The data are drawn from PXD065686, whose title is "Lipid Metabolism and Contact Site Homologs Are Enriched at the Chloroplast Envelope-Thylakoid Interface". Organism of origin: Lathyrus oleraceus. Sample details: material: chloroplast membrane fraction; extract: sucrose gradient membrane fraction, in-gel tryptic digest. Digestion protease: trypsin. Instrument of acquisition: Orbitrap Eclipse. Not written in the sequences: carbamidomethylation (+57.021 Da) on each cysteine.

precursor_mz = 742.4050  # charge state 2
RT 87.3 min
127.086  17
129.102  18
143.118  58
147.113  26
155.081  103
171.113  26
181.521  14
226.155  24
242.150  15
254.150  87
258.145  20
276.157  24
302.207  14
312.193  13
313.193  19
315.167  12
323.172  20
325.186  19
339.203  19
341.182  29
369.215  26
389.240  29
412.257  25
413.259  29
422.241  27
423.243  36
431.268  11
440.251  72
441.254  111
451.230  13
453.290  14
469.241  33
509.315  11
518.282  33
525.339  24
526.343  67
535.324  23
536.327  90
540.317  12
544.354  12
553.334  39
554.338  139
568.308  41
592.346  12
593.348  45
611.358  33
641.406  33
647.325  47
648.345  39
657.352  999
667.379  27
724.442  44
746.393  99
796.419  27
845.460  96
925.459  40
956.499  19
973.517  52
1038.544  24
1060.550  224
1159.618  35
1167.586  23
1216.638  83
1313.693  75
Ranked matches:
1) AVPGVSQVVEEIEK, probability 99%
Modified residues: none; Molecular formula: C65H110N16O23; Mass error: +1.7 ppm; Share of listed intensity explained: 66%; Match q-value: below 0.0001; Order not fixed by the main ion series: A1-V2
Assigned peaks:
mz,ion
147.113,y1 +K
276.157,y2 +E
389.240,y3 +I
518.282,y4 +E
647.325,y5 +E
746.393,y6 +V
845.460,y7 +V
973.517,y8 +Q
1060.550,y9 +S
1159.618,y10 +V
1216.638,y11 +G
1313.693,y12 +P
657.352,y12++
171.113,b2 +AV
325.186,b4 +PG
129.102,y1-H2O
258.145,y2-H2O
956.499,y8-NH3
648.345,y12-H2O++
143.118,a2
127.086,internal PG-CO
155.081,internal PG
254.150,internal VPG
315.167,internal VSQ
341.182,internal PGVS
469.241,internal PGVSQ
568.308,internal PGVSQV